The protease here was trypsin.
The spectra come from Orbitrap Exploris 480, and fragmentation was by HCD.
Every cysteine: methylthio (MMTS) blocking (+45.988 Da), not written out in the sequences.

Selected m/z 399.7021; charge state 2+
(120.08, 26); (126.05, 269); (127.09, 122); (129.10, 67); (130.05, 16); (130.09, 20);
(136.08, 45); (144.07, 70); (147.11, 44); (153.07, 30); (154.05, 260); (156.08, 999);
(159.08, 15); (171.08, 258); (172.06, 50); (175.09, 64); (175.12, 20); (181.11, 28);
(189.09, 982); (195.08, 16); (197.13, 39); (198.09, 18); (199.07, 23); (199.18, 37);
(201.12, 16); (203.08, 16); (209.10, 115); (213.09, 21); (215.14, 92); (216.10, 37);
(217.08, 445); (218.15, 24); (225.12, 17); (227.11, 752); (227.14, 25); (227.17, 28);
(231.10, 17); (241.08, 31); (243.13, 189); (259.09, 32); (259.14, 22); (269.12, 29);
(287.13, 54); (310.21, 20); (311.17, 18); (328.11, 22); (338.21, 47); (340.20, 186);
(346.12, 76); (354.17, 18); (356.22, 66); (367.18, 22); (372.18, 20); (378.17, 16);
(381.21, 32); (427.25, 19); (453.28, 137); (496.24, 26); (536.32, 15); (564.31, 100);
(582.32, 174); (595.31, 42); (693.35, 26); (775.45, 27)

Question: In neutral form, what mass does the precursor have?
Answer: Evaluating 2 × (m/z − 1.00728) gives 797.390 Da.

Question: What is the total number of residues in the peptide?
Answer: 7 residues in total.

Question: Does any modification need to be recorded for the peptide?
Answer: None.

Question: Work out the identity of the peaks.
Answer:
- y1+ +H, 156.08
- y2+ +A, 227.11
- y3+ +I, 340.20
- y4+ +L, 453.28
- y4++, 227.14
- y5+ +E, 582.32
- b2+ +SE, 217.08
- b3+ +E, 346.12
- y2-H2O+, 209.10
- y5-H2O+, 564.31
- y6-H2O+, 693.35
- b2-H2O+, 199.07
- b3-H2O+, 328.11
- a2+, 189.09
- internal-LI-CO, 199.18
- internal-EL-CO, 215.14
- internal-EL-H2O, 225.12
- internal-LI, 227.17
- internal-EE-CO, 231.10
- internal-EE-H2O, 241.08
- internal-EL, 243.13
- internal-EE, 259.09
- internal-ELI-H2O, 338.21
- internal-EEL-H2O, 354.17
- internal-ELI, 356.22
- internal-EEL, 372.18
- internal-ELIA, 427.25

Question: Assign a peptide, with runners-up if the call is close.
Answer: SEELIAH
Assignment confidence: 98%
Runners-up: none found